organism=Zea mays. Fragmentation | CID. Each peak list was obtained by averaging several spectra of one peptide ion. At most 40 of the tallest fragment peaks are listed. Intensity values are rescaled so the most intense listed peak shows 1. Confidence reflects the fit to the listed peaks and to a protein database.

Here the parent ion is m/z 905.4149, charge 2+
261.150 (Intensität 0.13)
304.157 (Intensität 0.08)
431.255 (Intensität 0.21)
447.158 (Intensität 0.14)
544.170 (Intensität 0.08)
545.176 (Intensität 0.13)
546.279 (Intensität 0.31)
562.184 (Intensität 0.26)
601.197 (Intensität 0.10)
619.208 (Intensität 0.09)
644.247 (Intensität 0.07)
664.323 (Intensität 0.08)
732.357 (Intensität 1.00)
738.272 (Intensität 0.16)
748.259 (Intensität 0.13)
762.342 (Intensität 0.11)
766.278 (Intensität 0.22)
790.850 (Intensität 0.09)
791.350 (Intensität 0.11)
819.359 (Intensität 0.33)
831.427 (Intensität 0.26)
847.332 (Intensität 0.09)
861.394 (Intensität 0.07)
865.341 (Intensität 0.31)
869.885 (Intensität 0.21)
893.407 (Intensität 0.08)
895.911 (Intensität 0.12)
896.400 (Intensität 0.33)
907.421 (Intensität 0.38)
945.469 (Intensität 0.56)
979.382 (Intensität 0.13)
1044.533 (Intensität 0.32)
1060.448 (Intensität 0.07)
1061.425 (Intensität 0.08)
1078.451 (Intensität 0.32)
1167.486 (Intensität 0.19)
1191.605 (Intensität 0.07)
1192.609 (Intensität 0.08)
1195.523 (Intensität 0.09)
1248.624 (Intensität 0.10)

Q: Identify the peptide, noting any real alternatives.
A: ATGGC[Carbamidomethyl]DGFVNVWDGINK
Match confidence: 99%

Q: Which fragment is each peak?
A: 261.150 is y2, 304.157 is internal GFV, 431.255 is y4, 447.158 is b5, 544.170 is b6-H2O, 546.279 is y5, 562.184 is b6, 601.197 is b7-H2O, 619.208 is b7, 732.357 is y6, 738.272 is a8, 748.259 is b8-H2O, 762.342 is y13++, 766.278 is b8, 790.850 is y14++, 791.350 is y14++ isotope, 819.359 is y15++, 831.427 is y7, 847.332 is b9-H2O, 865.341 is b9, 869.885 is y16++, 896.400 is prec-H2O++, 945.469 is y8, 979.382 is b10, 1044.533 is y9, 1060.448 is b11-H2O, 1061.425 is b11-NH3, 1078.451 is b11, 1191.605 is y10, 1192.609 is y10 isotope, 1248.624 is y11

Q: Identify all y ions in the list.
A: y2, y4, y5, y6, y7, y8, y9, y10, y11, y13, y14, y15 and y16.

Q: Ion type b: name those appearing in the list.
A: b5, b6, b7, b8, b9, b10 and b11.

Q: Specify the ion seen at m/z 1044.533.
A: The annotation at m/z 1044.533 is y9, which stands for the last 9 residues (VNVWDGINK), charge 1+.